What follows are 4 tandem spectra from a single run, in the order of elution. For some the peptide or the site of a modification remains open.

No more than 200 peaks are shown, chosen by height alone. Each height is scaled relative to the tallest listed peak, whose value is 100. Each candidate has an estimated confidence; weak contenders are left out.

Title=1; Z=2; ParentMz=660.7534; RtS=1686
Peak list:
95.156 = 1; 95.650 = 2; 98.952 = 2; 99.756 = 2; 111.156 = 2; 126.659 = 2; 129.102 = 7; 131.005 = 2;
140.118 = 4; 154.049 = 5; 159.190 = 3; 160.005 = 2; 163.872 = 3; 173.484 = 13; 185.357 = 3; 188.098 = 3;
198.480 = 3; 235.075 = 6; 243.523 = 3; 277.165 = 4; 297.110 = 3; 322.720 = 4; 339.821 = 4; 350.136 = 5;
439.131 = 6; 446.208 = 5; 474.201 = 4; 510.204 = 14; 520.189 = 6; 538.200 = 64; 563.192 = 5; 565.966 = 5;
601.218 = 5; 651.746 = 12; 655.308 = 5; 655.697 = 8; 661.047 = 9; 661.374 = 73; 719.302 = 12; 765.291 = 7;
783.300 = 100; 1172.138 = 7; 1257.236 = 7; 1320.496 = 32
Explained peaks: no assignments
Proposed peptide: unassigned

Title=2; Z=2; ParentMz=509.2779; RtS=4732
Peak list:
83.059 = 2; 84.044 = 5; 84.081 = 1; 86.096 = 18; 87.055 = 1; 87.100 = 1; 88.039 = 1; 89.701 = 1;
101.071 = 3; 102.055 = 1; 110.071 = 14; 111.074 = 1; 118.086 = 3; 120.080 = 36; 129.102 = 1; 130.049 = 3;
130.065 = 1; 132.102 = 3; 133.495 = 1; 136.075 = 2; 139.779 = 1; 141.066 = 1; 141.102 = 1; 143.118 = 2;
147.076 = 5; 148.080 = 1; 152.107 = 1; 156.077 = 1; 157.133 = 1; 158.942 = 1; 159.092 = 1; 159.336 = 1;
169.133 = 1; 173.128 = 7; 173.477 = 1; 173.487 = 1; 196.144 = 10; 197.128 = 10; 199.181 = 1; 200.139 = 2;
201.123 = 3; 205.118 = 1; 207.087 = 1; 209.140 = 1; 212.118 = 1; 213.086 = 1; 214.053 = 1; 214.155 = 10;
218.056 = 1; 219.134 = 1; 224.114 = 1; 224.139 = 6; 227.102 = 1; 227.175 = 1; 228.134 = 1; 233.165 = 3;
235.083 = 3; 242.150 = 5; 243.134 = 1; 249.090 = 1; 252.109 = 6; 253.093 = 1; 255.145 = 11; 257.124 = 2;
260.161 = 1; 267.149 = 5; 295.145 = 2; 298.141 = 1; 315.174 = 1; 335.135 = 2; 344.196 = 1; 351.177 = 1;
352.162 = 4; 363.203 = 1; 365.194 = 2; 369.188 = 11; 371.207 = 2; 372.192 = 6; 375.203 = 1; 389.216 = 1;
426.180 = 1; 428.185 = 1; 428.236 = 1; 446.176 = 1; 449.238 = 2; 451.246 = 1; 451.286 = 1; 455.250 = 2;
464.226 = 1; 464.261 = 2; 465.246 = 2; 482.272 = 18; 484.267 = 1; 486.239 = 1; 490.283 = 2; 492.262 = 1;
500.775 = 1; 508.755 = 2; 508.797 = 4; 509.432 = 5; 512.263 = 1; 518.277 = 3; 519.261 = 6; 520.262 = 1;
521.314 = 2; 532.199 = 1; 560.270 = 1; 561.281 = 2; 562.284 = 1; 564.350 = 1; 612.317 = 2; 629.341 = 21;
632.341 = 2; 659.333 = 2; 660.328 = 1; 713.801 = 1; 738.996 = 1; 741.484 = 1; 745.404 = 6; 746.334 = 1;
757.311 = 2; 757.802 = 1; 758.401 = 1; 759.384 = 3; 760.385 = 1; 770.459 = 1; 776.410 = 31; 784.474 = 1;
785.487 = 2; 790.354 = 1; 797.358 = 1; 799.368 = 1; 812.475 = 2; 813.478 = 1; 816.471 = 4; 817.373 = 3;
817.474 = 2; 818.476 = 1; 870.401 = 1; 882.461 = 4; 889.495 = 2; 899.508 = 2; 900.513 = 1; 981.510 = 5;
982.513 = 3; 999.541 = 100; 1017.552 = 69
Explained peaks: {"118.086": "y1", "255.145": "y2", "369.188": "y3", "482.272": "y4", "629.341": "y5", "315.174": "y5++", "776.410": "y6", "889.495": "y7", "242.150": "b2", "389.216": "b3", "351.177": "y3-H2O", "352.162": "y3-NH3", "464.261": "y4-H2O", "465.246": "y4-NH3", "612.317": "y5-NH3", "759.384": "y6-NH3", "224.139": "b2-H2O", "371.207": "b3-H2O", "372.192": "b3-NH3", "518.277": "b4-H2O", "519.261": "b4-NH3", "632.341": "b5-NH3", "745.404": "b6-H2O", "882.461": "b7-H2O", "101.071": "a1", "214.155": "a2", "1017.552": "precursor", "200.139": "internal-IN-CO", "224.114": "internal-NH-CO", "228.134": "internal-IN", "252.109": "internal-NH", "267.149": "internal-FF-CO", "295.145": "internal-FF", "365.194": "internal-INH", "375.203": "internal-FIN", "512.263": "internal-FINH", "521.314": "internal-LFFI", "84.044": "Imm-Q-NH3", "86.096": "Imm-L/I", "87.055": "Imm-N", "110.071": "Imm-H", "120.080": "Imm-F", "87.100": "Imm-L/I isotope", "111.074": "Imm-H isotope", "520.262": "b4-NH3 isotope", "760.385": "y6-NH3 isotope"}
Proposed peptide: QLFFINHV
Confidence: 90%
Precursor error: -3.0 ppm
Taxon: Homo sapiens

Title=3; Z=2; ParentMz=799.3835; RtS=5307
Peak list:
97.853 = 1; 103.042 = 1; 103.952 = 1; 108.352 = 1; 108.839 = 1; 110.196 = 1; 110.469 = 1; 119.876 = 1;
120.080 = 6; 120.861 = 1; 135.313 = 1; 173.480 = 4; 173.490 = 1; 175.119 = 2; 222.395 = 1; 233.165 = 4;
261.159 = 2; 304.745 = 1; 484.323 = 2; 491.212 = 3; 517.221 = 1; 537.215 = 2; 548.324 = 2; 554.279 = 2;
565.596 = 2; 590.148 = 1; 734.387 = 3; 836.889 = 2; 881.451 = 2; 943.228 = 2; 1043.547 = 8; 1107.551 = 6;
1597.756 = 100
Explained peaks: {"175.119": "y1", "548.324": "y4", "734.387": "y6", "881.451": "y7", "1107.551": "y9", "554.279": "y9++", "261.159": "b2", "491.212": "b4", "484.323": "y4-CH4SO", "1043.547": "y9-CH4SO", "233.165": "a2", "1597.756": "precursor", "120.080": "Imm-F"}
Proposed peptide: FLDDPEFADIM(ox)LR
Confidence: 99%
Precursor error: +1.9 ppm
Taxon: Homo sapiens

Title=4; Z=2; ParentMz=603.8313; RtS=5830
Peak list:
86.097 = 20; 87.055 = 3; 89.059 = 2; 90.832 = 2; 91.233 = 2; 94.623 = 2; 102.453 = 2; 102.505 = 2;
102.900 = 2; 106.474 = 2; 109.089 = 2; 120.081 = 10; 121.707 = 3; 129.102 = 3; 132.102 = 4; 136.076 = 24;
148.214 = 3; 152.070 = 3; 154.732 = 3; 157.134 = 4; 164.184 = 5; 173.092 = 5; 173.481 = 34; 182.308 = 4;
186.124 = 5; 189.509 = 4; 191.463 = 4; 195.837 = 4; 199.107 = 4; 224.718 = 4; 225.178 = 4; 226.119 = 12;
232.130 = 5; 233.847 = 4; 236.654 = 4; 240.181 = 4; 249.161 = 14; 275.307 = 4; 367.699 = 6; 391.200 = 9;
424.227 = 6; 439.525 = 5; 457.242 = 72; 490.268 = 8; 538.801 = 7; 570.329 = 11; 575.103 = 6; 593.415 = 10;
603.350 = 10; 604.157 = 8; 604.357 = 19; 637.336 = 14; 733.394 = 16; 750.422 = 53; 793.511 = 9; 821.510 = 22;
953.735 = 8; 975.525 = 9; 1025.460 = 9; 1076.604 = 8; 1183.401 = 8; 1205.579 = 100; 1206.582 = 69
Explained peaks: {"232.130": "y2", "457.242": "y4", "570.329": "y5", "391.200": "b3", "490.268": "b4", "637.336": "b5", "750.422": "b6", "975.525": "b8", "733.394": "b6-NH3", "249.161": "a2", "226.119": "internal-PQ", "86.097": "Imm-L/I", "87.055": "Imm-N", "120.081": "Imm-F", "136.076": "Imm-Y"}
Proposed peptide: YLNVFIPQNV
Confidence: 90%
Precursor error: +3.0 ppm
Taxon: Homo sapiens

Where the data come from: Species: Homo sapiens. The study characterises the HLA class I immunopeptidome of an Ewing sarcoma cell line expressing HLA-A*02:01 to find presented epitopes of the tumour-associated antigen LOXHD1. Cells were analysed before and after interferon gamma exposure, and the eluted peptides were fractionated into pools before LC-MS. Sample details: run type: fraction series; strain: SK-N-MC expressing HLA-A*02:01; material: cells; health: Ewing sarcoma; treatment: untreated; extract: HLA class I peptides (bb7.2 immunoprecipitation); fraction: 1. Which protease was used? None; the peptides were measured undigested. The peptides were measured on Orbitrap Fusion.